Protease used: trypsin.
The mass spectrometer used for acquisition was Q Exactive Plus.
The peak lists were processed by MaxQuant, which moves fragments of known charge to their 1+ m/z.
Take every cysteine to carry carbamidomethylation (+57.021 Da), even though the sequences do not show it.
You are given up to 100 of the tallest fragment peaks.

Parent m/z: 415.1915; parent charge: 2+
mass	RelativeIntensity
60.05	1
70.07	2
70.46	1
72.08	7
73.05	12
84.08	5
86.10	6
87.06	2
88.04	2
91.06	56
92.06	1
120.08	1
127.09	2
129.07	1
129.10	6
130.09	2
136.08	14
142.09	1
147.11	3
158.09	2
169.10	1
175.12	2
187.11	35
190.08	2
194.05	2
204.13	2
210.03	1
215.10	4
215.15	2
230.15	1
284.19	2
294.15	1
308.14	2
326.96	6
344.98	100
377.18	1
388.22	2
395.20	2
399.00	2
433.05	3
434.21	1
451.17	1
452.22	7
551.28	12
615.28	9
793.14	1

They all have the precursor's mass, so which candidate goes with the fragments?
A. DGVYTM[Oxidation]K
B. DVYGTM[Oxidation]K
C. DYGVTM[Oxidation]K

Candidate B. Matched ions (b and y): 3 for A, 7 for B and 4 for C.

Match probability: 99%
Assignments: Imm-V = 72.08, Imm-K-NH3 = 84.08, a1 = 88.04, y1-H2O = 129.10, y1-NH3 = 130.09, Imm-Y = 136.08, y1 = 147.11, a2 = 187.11, b2 = 215.10, y2-CH4SO = 230.15, y2 = 294.15, y5++ = 308.14, y3-H2O = 377.18, y4-CH4SO = 388.22, y3 = 395.20, y4-H2O = 434.21, y4 = 452.22, y5-CH4SO = 551.28, y5 = 615.28